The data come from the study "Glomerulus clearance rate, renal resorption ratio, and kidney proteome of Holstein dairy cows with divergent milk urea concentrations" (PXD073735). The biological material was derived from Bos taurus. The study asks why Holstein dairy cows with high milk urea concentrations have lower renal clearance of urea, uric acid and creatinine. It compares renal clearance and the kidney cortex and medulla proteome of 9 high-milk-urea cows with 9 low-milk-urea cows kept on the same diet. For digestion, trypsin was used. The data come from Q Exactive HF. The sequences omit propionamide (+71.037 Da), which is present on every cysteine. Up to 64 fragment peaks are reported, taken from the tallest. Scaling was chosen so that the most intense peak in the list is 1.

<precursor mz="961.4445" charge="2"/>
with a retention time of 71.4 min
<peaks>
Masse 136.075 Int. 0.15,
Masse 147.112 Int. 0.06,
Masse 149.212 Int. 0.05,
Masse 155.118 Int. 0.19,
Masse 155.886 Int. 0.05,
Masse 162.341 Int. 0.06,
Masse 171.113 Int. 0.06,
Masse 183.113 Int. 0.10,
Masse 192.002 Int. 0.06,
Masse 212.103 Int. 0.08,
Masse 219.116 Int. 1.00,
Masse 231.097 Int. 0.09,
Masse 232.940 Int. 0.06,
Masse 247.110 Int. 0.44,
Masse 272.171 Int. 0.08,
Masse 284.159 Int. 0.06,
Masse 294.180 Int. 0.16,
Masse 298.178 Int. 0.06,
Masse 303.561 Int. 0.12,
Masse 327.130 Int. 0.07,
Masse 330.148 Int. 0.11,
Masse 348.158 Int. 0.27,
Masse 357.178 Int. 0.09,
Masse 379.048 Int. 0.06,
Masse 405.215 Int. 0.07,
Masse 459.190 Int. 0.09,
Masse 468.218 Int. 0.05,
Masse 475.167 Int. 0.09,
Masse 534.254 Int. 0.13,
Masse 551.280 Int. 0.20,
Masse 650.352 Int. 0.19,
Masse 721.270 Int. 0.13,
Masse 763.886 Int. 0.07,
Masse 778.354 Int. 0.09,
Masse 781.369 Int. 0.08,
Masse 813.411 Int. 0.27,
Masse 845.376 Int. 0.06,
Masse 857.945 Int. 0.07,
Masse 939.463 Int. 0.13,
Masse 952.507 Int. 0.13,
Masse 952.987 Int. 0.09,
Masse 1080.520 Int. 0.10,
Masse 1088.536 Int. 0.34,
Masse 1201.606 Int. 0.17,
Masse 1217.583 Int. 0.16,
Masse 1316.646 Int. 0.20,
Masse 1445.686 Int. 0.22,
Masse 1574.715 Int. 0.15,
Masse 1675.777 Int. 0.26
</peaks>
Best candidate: M(ox)VTEEDIQFYVQEFK, probability 99%
PTMs: oxidation on M1; Chemical formula: C87H128N18O29S; Calculated monoisotopic mass: 1920.8815 Da; Error: -3.7 ppm; Share of listed intensity explained: 67%; Backbone bonds with an ion: 11 of 14; Protein: Epoxide hydrolase 2 (EPHX2, F6QS88); Residues: 467-481; Taxon: Bos taurus; Observed mass: 1920.874 Da
Explained peaks:
<peaks>
Masse 136.075 Int. 0.15 (immonium Y),
Masse 147.112 Int. 0.06 (y1),
Masse 149.212 Int. 0.05 (unassigned),
Masse 155.118 Int. 0.19 (unassigned),
Masse 155.886 Int. 0.05 (unassigned),
Masse 162.341 Int. 0.06 (unassigned),
Masse 171.113 Int. 0.06 (unassigned),
Masse 183.113 Int. 0.10 (b2-CH4SO),
Masse 192.002 Int. 0.06 (unassigned),
Masse 212.103 Int. 0.08 (unassigned),
Masse 219.116 Int. 1.00 (a2),
Masse 231.097 Int. 0.09 (internal TE),
Masse 232.940 Int. 0.06 (unassigned),
Masse 247.110 Int. 0.44 (b2),
Masse 272.171 Int. 0.08 (unassigned),
Masse 284.159 Int. 0.06 (b3-CH4SO),
Masse 294.180 Int. 0.16 (y2),
Masse 298.178 Int. 0.06 (unassigned),
Masse 303.561 Int. 0.12 (unassigned),
Masse 327.130 Int. 0.07 (unassigned),
Masse 330.148 Int. 0.11 (b3-H2O),
Masse 348.158 Int. 0.27 (b3),
Masse 357.178 Int. 0.09 (internal DIQ),
Masse 379.048 Int. 0.06 (unassigned),
Masse 405.215 Int. 0.07 (y3-H2O),
Masse 459.190 Int. 0.09 (b4-H2O),
Masse 468.218 Int. 0.05 (unassigned),
Masse 475.167 Int. 0.09 (internal TEED),
Masse 534.254 Int. 0.13 (y4-NH3),
Masse 551.280 Int. 0.20 (y4),
Masse 650.352 Int. 0.19 (y5),
Masse 721.270 Int. 0.13 (b6),
Masse 763.886 Int. 0.07 (unassigned),
Masse 778.354 Int. 0.09 (unassigned),
Masse 781.369 Int. 0.08 (unassigned),
Masse 813.411 Int. 0.27 (y6),
Masse 845.376 Int. 0.06 (unassigned),
Masse 857.945 Int. 0.07 (unassigned),
Masse 939.463 Int. 0.13 (unassigned),
Masse 952.507 Int. 0.13 (unassigned),
Masse 952.987 Int. 0.09 (unassigned),
Masse 1080.520 Int. 0.10 (unassigned),
Masse 1088.536 Int. 0.34 (y8),
Masse 1201.606 Int. 0.17 (unassigned),
Masse 1217.583 Int. 0.16 (unassigned),
Masse 1316.646 Int. 0.20 (y10),
Masse 1445.686 Int. 0.22 (y11),
Masse 1574.715 Int. 0.15 (unassigned),
Masse 1675.777 Int. 0.26 (y13)
</peaks>